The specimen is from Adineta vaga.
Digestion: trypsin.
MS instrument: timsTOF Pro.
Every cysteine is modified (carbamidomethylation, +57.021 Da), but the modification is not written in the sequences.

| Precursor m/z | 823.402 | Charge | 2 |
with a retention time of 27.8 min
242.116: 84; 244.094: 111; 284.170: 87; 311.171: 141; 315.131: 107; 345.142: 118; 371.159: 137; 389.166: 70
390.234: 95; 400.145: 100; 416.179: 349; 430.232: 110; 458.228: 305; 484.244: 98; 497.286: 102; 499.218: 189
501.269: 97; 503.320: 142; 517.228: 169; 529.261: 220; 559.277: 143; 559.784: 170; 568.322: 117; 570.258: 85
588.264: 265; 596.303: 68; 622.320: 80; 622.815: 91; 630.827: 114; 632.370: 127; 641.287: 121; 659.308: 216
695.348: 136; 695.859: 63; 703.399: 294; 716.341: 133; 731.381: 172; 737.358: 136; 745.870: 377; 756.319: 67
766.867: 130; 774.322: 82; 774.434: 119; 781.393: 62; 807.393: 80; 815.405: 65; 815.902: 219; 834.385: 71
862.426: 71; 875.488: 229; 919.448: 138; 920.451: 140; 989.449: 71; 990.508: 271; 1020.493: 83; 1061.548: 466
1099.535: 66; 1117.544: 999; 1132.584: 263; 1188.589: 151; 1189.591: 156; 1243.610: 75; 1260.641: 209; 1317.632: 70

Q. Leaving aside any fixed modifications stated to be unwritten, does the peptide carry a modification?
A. None.

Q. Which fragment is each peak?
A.
284.170	y2
311.171	b3-H2O
315.131	internal NEA
345.142	internal TNE
416.179	internal TNEA
430.232	a4
458.228	b4
497.286	y4
501.269	a5
529.261	b5
559.277	y10²⁺
559.784	y10²⁺+i
568.322	y5
659.308	y12²⁺
716.341	y13²⁺
731.381	y6
766.867	y14²⁺
862.426	y7
919.448	y8
920.451	y8+i
1020.493	y9
1099.535	y10-H2O
1117.544	y10
1188.589	y11
1189.591	y11+i
1317.632	y12

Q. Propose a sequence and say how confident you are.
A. ITNEAPTGMYANVHK (0.99)

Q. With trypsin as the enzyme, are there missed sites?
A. No site was missed.

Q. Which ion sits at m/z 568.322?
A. The ion at m/z 568.322 is y5, corresponding to the last 5 residues (ANVHK), charge 1+.

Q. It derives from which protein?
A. AAA+ ATPase domain-containing protein (EDS130_LOCUS31296, A0A815EEB3, Adineta ricciae), residues 4031 to 4045 (shared; other genes: 10).

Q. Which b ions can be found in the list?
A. b4 and b5.